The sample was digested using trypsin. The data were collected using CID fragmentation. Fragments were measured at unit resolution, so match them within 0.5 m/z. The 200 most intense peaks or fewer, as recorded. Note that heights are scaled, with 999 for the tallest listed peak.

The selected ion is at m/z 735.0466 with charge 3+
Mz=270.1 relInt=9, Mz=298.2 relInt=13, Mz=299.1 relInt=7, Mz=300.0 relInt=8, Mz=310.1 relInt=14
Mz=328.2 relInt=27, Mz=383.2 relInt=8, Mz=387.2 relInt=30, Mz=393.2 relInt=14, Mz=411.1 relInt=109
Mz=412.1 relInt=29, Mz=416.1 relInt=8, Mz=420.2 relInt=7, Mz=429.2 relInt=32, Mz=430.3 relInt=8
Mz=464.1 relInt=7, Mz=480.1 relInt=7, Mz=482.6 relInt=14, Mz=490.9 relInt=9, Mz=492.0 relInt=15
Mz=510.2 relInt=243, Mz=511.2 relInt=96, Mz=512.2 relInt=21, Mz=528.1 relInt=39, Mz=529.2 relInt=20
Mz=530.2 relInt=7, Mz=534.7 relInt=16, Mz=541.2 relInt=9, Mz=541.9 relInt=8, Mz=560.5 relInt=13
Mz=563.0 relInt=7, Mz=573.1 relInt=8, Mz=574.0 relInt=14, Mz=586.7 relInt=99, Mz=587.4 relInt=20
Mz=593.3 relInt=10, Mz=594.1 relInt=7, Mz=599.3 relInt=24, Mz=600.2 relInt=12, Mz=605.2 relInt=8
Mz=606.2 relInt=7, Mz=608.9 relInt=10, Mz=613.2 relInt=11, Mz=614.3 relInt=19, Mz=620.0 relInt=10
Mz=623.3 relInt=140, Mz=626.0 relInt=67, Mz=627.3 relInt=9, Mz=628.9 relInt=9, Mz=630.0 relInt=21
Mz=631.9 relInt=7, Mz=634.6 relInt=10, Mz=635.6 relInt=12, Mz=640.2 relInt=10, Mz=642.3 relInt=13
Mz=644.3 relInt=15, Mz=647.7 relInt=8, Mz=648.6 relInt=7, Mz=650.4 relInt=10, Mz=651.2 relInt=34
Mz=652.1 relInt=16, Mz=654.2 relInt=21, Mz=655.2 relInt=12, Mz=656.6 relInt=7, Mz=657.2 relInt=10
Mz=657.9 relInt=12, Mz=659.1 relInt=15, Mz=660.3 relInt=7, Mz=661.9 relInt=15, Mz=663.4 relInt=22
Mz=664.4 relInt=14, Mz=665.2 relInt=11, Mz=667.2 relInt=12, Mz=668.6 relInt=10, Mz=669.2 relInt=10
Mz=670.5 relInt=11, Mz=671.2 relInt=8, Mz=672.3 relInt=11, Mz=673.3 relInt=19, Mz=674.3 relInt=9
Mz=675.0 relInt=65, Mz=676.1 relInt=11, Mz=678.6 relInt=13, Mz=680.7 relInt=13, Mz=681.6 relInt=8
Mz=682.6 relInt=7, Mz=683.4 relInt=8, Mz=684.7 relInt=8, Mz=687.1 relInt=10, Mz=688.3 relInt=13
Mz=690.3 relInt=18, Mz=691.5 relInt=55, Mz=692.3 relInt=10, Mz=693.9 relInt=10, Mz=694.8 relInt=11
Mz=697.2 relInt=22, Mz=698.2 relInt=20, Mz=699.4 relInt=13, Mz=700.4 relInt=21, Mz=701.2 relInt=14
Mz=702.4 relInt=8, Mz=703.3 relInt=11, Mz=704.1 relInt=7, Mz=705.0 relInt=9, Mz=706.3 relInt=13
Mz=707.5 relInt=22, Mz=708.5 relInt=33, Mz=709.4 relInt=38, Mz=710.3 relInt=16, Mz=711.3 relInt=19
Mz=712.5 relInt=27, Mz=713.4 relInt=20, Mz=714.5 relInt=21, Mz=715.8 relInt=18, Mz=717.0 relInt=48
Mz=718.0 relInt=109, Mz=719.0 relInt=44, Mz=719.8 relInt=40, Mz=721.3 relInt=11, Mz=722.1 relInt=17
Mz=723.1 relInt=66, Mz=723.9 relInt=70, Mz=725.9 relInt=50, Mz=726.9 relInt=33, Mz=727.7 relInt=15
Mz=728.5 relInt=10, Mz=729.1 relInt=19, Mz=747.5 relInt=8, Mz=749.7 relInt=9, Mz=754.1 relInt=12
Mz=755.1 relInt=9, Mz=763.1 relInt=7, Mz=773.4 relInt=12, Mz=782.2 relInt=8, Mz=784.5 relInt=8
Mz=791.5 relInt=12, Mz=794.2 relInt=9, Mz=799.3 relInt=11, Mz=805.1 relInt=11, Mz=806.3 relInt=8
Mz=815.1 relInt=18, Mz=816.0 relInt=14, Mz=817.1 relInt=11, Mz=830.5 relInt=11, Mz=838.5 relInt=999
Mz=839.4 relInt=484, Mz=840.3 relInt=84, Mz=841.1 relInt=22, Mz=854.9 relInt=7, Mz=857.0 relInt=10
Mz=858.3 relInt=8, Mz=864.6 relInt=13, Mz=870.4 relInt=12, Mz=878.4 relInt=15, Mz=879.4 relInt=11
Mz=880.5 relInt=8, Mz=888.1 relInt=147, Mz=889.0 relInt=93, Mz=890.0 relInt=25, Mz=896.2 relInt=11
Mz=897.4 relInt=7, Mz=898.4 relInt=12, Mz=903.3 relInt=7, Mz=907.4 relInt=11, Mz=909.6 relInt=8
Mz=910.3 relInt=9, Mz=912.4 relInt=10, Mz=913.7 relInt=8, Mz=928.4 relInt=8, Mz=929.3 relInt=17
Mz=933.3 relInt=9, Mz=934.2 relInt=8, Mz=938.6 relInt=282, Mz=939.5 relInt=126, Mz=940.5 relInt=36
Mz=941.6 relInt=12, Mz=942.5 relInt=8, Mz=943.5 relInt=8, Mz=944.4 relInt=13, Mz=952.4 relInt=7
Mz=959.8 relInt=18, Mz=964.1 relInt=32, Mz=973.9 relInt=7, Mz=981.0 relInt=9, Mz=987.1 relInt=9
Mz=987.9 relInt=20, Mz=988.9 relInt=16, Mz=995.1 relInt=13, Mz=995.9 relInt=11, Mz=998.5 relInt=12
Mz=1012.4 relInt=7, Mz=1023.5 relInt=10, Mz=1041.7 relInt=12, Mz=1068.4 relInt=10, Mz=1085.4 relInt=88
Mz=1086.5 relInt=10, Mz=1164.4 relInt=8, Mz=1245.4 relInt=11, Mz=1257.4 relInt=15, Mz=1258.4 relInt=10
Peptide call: (+42.01)-ATLTVPAALPDAAEDAEQLHK
Confidence: firm
Mods: acetylation on the N-terminus
Elemental formula: C96H155N25O34
Calculated monoisotopic mass: 2202.1168 Da
Error: +0.5 ppm
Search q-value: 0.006
Measured neutral mass: 2202.118 Da
Peak identities:
838.5,y16^2
938.6,y18^2
510.2,b5-18
888.1,y17^2
411.1,b4-18
511.2,b5-18 isotope
528.1,b5
429.2,b4
412.1,b4-18 isotope
328.2,b3
654.2,y5
655.2,y5 isotope
430.3,b4 isotope